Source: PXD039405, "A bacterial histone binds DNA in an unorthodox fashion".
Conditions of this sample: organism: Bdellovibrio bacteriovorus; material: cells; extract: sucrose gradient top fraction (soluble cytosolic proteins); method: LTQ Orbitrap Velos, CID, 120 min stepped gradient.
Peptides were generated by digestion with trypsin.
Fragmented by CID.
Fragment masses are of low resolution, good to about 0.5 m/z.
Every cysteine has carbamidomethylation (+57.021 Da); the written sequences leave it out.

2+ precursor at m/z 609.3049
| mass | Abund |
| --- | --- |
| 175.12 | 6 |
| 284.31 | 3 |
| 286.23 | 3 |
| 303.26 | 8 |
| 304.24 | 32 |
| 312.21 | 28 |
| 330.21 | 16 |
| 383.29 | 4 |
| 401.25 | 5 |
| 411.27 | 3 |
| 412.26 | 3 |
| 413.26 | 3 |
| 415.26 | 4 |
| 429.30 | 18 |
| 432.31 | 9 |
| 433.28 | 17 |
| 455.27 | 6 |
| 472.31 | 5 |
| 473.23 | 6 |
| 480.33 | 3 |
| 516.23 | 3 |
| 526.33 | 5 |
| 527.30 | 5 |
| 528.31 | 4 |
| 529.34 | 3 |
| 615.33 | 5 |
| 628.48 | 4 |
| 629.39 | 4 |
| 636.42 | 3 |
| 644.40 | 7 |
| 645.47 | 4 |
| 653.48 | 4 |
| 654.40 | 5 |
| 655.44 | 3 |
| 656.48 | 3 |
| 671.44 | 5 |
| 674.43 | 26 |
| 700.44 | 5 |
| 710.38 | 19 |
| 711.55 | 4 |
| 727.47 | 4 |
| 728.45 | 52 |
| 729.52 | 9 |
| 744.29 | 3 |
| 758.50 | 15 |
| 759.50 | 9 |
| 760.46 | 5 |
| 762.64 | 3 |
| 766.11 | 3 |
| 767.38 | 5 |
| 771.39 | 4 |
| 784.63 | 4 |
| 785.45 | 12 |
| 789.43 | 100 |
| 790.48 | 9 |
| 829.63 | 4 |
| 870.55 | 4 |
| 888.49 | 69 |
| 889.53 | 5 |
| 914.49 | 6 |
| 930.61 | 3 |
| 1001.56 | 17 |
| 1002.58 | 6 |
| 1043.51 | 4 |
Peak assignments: y_7 (789.43), y_8 (888.49), b_7 (728.45), y_2 (304.24), b_3-18 (312.21), y_6 (674.43), b_7-18 (710.38), b_4 (429.30), y_9 (1001.56), y_3 (433.28), b_3 (330.21), b_8 (785.45), b_7 M+1 (729.52), y_7 M+1 (790.48), y_4-17 (473.23), b_9 (914.49), y_1 (175.12), y_9 M+1 (1002.58), b_8-18 (767.38), b_5-18 (526.33), y_4-18 (472.31), b_6 (615.33), a_7 (700.44), y_8 M+1 (889.53), a_4 (401.25), y_7-18 (771.39), b_7-18 M+1 (711.55), b_10 (1043.51), y_3-18 (415.26), y_8-18 (870.55), y_2-18 (286.23), b_4-18 (411.27)
Top candidate: DTIVDALGEER
Match confidence: 0.99
PTMs: none
Molecular formula: C50H84N14O21
Backbone bonds with an ion: 9 of 10
Precursor neutral mass: 1216.595 Da
Order taken from the database: D1-T2